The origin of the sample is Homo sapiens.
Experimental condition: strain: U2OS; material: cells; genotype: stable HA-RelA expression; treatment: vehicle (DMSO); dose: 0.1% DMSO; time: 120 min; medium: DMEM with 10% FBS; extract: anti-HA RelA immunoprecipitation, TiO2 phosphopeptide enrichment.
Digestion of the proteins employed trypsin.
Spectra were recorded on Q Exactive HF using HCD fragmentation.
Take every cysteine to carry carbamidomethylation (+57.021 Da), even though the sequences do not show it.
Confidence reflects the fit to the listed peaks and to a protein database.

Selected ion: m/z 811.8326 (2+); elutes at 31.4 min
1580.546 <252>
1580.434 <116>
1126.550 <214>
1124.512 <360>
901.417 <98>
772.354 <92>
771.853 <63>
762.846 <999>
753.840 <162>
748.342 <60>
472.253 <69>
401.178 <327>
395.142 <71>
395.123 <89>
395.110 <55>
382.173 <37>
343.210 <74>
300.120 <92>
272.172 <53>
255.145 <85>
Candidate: [Acetyl]-SRDPGS[Phospho]GGWEEAPR
Chance of being right: 90%
Other contenders: none found
Modifications: acetylation on the N-terminus and phosphorylation on S6
Theoretical neutral mass: 1621.6522 Da
Mass error: -1.0 ppm
From protein: TNFAIP3-interacting protein 2 (TNIP2, Q8NFZ5)
Location: 2-15
Organism: Homo sapiens
Neutral mass: 1621.651 Da
Order not shown by the fragments: S1-D3, P4-S6, G7-E10, P13-R14
Marked peaks: y2 272.172; y3 343.210; y4 472.253; y8 901.417; b3 401.178; y2-NH3 255.145; y11-H3PO4 1124.512; precursor-H3PO4++ 762.846